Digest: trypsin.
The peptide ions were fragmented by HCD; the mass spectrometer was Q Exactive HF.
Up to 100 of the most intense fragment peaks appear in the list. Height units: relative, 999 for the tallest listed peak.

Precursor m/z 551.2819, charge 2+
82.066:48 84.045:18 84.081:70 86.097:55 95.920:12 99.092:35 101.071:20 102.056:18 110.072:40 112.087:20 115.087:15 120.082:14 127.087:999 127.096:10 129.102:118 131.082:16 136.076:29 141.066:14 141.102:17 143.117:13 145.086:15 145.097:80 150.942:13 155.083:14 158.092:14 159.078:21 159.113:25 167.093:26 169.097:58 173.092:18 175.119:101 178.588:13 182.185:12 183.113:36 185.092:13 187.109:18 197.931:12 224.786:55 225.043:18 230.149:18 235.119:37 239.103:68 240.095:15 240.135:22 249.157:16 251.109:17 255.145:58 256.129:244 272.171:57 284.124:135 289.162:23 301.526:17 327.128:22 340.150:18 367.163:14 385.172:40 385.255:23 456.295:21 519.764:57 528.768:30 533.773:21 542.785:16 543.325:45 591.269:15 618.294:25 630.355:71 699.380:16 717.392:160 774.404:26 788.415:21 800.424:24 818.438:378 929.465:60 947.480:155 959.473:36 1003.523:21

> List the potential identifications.
[Carbamidomethyl]-PETSSSALPR, highly likely

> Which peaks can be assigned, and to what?
84.045 = imm E-H2O | 86.097 = imm L/I | 102.056 = imm E | 112.087 = imm R-NH3 | 127.087 = a1 | 131.082 = internal SA-CO | 141.066 = internal SA-H2O | 155.083 = b1 | 158.092 = y1-NH3 | 159.078 = internal SA | 175.119 = y1 | 255.145 = y2-NH3 | 256.129 = a2 | 272.171 = y2 | 284.124 = b2 | 367.163 = b3-H2O | 385.172 = b3 | 385.255 = y3 | 456.295 = y4 | 543.325 = y5 | 630.355 = y6 | 699.380 = y7-H2O | 717.392 = y7 | 800.424 = y8-H2O | 818.438 = y8 | 929.465 = y9-H2O | 947.480 = y9